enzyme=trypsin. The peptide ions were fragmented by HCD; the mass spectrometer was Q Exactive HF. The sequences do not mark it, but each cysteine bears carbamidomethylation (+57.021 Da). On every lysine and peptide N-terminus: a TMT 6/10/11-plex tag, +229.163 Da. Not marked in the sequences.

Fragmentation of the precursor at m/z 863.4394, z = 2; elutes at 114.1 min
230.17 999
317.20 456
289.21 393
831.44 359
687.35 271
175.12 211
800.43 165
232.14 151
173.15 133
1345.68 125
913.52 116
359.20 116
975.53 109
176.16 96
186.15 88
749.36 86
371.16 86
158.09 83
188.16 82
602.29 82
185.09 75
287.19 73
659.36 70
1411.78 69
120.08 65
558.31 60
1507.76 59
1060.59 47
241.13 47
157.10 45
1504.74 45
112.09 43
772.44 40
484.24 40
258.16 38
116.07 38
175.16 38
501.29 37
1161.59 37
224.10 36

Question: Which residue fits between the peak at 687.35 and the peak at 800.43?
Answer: A difference of 113.08 is observed; it matches leucine or isoleucine (L/I), residue mass 113.08.

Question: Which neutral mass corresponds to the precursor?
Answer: 1724.864 Da, where the mass equals 2 times (m/z − 1.00728).

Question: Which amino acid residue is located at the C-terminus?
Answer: Arginine (R)

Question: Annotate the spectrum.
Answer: {"y1": 175.12, "b1": 317.20, "b3": 501.29, "b4": 558.31, "b5": 687.35, "b6": 800.43, "b7": 913.52, "b8": 1060.59, "y1-NH3": 158.09, "y2-CH4SO": 258.16, "y3-CH4SO": 359.20, "y6-CH4SO": 602.29, "y7-CH4SO": 749.36, "y9-CH4SO": 975.53, "y11-CH4SO": 1161.59, "y13-CH4SO": 1345.68, "a1": 289.21, "a5": 659.36, "a6": 772.44, "prec-CH4SO++": 831.44, "int. PSGE": 371.16, "int. PSGEI": 484.24, "imm(R-NH3)": 112.09, "imm(F)": 120.08, "intact tag": 230.17}

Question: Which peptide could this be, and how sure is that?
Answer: SPSGEIIFGGETM[Oxidation]R
Match probability: 0.99

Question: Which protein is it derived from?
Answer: Photosystem II CP43 reaction center protein (psbC, Q4G396), residues 342 to 355.

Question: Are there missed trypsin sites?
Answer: None present.

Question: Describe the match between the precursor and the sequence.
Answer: The computed m/z is 863.4376; the error is therefore +2.1 ppm.

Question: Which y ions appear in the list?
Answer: y1.